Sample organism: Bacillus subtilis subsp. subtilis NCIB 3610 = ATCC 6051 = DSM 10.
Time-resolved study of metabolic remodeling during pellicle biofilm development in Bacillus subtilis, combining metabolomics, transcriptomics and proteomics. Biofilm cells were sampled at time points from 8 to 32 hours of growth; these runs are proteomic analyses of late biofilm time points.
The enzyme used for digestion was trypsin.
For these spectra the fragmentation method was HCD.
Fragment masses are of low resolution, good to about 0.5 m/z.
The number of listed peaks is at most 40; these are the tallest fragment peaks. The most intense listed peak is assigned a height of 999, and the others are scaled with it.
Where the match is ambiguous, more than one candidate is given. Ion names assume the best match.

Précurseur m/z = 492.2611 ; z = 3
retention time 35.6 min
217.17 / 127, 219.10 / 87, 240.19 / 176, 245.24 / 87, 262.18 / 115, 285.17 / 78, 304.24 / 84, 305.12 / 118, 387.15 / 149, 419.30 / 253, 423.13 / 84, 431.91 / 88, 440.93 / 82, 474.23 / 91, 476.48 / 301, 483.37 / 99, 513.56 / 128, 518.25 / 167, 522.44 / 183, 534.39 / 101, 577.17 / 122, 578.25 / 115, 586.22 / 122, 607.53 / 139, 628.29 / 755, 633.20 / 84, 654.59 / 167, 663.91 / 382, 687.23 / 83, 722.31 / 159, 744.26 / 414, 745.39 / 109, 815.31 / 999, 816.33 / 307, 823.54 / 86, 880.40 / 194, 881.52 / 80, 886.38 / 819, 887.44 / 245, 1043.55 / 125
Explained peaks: {"y4": 419.30, "y5 +V": 518.25, "y7 +GF": 722.31, "y8 +T": 823.54, "y9 +G": 880.40, "y9++": 440.93, "y10 +Y": 1043.55, "y10++": 522.44, "y12++ +GL": 607.53, "b2 +FN": 262.18, "b5-H2O": 577.17, "y9 isotope": 881.52}
Match: FNGLYGTGFVSGKK (very high)
PTMs: none
Calculated monoisotopic mass: 1473.7616 Da
Mass error: -0.1 ppm
Bonds covered: 7 of 13
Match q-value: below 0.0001
From protein: Peptidyl-tRNA hydrolase (pth, P37470)
Location: 42-55
Neutral mass: 1473.761 Da
Order not shown by the fragments: F1-N2, G3-L4, G8-F9, S11-K14